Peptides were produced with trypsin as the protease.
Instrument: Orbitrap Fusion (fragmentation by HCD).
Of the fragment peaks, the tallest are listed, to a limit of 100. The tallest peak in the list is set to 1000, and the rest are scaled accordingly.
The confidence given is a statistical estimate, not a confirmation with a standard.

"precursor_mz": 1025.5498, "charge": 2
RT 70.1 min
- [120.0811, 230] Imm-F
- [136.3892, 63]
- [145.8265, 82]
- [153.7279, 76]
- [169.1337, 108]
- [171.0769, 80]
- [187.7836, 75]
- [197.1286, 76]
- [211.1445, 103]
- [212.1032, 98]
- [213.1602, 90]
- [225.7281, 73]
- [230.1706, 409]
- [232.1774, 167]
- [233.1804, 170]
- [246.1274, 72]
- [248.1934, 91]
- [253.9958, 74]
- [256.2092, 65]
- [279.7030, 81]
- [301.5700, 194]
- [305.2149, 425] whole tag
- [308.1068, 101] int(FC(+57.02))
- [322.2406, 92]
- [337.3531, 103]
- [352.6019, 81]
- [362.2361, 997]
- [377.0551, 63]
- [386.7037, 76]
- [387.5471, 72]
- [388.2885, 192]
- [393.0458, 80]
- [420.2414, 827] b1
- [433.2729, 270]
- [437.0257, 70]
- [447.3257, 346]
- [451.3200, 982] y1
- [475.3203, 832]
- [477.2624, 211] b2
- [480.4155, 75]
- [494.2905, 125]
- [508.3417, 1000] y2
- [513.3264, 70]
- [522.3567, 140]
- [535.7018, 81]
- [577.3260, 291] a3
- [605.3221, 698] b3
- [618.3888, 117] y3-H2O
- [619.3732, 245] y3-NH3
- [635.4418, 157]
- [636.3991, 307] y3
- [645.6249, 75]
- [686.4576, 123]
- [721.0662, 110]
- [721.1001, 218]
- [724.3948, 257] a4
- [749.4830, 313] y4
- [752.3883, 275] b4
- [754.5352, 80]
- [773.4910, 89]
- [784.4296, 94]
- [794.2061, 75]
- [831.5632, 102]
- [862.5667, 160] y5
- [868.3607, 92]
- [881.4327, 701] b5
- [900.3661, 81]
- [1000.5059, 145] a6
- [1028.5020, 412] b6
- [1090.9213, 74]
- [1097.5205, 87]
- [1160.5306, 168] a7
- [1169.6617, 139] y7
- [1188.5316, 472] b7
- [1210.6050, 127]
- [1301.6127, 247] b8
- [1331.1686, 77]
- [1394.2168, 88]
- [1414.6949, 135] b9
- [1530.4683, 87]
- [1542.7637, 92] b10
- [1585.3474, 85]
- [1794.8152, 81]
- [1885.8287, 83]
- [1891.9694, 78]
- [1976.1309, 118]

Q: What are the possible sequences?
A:
#1 (+304.21)-DGQFEFC(+57.02)LLQGK(+304.21) (confidence 99%)